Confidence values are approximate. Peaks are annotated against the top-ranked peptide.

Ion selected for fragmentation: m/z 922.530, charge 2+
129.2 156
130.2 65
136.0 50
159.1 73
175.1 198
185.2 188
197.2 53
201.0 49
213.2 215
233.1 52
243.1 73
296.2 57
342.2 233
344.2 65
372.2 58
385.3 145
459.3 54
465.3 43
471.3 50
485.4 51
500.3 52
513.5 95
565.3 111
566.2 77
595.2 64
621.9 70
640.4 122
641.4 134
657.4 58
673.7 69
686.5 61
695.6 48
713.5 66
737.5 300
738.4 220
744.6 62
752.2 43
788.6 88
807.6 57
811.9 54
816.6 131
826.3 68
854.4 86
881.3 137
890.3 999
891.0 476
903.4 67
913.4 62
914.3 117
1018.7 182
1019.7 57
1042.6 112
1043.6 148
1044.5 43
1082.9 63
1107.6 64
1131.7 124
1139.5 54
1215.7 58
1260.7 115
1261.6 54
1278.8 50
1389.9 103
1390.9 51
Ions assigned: 175.1 y1 | 385.3 y3 | 513.5 y4 | 641.4 y5 | 788.6 y6 | 459.3 y7^2 | 1018.7 y8 | 1131.7 y9 | 1260.7 y10 | 1389.9 y11 | 752.2 y12^2 | 816.6 y13^2 | 213.2 b2 | 342.2 b3 | 713.5 b6 | 826.3 b7 | 621.9 y10-H2O^2 | 185.2 a2 | 1019.7 y8 iso1 | 1261.6 y10 iso1 | 1390.9 y11 iso1
Sequences that fit:
- VIEIEELTEFKKPIR (confidence 0.99)
Modified residues: none
Calculated mass: 1843.0455 Da
Explained intensity: 34%
Bonds covered: 12 of 14
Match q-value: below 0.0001
Source protein: Phenylalanine--tRNA ligase beta subunit (pheT, I7G3K9)
Protein positions: 55-69
Observed mass: 1843.045 Da

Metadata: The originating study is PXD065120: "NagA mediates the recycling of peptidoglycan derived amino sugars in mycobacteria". The material is from Mycolicibacterium smegmatis. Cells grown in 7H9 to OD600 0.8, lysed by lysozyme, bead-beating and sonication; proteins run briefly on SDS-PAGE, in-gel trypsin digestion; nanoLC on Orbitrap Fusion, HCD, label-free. The sample: material: whole cells; medium: Middlebrook 7H9; time: mid-exponential phase (OD600 0.8); genotype: wild type. For digestion, trypsin was used. The mass spectrometer used for acquisition was Orbitrap Fusion. Expect fragment mass errors of up to 0.5 m/z.